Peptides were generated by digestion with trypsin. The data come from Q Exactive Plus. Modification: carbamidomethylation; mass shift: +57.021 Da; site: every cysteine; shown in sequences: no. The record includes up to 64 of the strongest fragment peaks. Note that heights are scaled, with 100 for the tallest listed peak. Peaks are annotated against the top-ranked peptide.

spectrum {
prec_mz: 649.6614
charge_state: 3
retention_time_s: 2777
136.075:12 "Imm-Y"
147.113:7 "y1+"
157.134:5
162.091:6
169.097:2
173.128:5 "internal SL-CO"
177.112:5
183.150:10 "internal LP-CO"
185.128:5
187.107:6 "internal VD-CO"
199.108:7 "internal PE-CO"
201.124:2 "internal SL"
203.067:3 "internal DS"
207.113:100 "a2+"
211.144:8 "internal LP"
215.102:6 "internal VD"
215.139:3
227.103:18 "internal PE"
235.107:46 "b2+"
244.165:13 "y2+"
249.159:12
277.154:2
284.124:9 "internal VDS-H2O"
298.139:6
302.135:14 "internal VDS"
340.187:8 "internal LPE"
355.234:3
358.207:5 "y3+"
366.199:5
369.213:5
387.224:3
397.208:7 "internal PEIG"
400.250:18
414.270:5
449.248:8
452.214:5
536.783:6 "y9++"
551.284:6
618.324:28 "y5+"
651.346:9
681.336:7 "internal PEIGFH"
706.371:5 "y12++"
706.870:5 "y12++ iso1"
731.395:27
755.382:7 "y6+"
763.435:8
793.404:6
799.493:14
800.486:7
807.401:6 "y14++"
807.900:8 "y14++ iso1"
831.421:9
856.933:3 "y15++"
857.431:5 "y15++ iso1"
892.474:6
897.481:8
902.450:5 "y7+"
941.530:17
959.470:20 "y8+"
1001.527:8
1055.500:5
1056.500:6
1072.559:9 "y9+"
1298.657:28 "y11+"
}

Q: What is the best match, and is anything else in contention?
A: SFVDSLPEIGFHPYNPK - almost certain

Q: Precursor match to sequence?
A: The theoretical m/z is 649.6597, which gives an error of +2.5 ppm.

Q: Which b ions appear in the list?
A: b2.

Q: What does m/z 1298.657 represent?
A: The annotation at m/z 1298.657 is y11+, which stands for the last 11 residues (PEIGFHPYNPK), charge 1+.

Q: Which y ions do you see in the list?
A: y1, y2, y3, y5, y6, y7, y8, y9, y11, y12, y14 and y15.